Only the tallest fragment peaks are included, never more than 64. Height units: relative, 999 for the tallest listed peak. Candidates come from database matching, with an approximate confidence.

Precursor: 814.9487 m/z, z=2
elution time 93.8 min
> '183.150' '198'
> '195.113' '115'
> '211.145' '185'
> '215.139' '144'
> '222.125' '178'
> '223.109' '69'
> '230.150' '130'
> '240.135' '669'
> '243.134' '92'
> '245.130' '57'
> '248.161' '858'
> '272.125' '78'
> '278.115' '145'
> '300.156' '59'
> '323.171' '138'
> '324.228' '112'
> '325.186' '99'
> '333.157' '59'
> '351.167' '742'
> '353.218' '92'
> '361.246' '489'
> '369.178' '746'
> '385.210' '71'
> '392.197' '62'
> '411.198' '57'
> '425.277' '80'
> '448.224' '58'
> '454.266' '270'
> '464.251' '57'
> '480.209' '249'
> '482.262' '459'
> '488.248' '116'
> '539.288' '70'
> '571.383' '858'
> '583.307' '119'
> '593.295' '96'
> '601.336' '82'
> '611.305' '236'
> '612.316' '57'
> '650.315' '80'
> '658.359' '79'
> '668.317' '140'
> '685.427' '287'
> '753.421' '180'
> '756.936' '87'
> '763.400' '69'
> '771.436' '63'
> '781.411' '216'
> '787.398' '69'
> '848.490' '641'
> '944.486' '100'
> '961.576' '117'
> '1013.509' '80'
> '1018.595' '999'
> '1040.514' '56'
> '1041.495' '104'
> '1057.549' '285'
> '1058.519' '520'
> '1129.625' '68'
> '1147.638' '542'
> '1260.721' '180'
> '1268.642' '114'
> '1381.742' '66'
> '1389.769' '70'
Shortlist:
1. (pyro)-QKELEGIYNPIITK	0.99
Mods: cyclisation to pyroglutamate on the N-terminus | Chemical formula: C75H121N17O23 | Calculated monoisotopic mass: 1627.8821 Da | Precursor mass error: +0.4 ppm | Share of listed intensity explained: 84% | Cleavages seen: 10 of 13 | Source protein: Heat shock 70 kDa protein cognate 4 (BmHSC70-4, Q8N0P2) | Taxon: Bombyx mori | Measured neutral mass: 1627.883 Da | Residues the ladder does not order: Q1-K2, P10-I11, T13-K14
Fragment matches: 1018.595 [y9], 248.161 [y2], 571.383 [y5], 369.178 [b3], 351.167 [b3-H2O], 240.135 [b2], 848.490 [y7], 1147.638 [y10], 1058.519 [b9], 361.246 [y3], 482.262 [b4], 685.427 [y6], 454.266 [a4], 611.305 [b5], 781.411 [b7], 183.150 [int(PI-CO)], 211.145 [int(PI)], 753.421 [a7], 1260.721 [y11], 222.125 [b2-H2O], 278.115 [int(YN)], 215.139 [int(IT)], 230.150 [y2-H2O], 583.307 [a5], 961.576 [y8], 488.248 [int(IYNP)], 324.228 [int(PII)], 1041.495 [b9-NH3], 325.186 [int(NPI)], 593.295 [b5-H2O], 243.134 [int(EL)], 425.277 [int(PIIT)], 650.315 [b6-H2O], 1389.769 [y12], 763.400 [b7-H2O], 223.109 [b2-NH3], 1129.625 [y10-H2O], 1381.742 [b12], 300.156 [int(LEG)], 448.224 [int(GIYN)], 464.251 [b4-H2O], 1040.514 [b9-H2O]

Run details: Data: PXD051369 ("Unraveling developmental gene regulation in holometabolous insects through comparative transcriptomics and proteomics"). This sample is of Bombyx mori origin. Sample details: material: whole animal; time: egg, freshly laid (white); stage: egg. Protein digestion was performed with trypsin. MS2 spectra: HCD, acquired on Orbitrap Exploris 480.